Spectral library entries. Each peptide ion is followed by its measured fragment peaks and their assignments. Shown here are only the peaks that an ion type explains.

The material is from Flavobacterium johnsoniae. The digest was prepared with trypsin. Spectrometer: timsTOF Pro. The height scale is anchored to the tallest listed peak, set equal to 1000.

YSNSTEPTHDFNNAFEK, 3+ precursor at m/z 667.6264
(223.107 138) "a2"
(276.156 47) "y2"
(434.169 48) "b4-H2O"
(492.727 42) "y8(2+)"
(536.200 45) "b5-NH3"
(608.308 52) "y5"
(660.309 158) "y11(2+)"
(724.824 238) "y12(2+)"
(818.871 135) "y14(2+)"
(880.377 41) "b8"
(919.404 622) "y16(2+)"
(1017.413 42) "b9"
(1121.517 95) "y9"
(1549.688 372) "y13"
(1732.782 149) "y15-H2O"
(1820.798 156) "y16-NH3"
(2000.861 1000) "parent"
Estimated probability: 0.99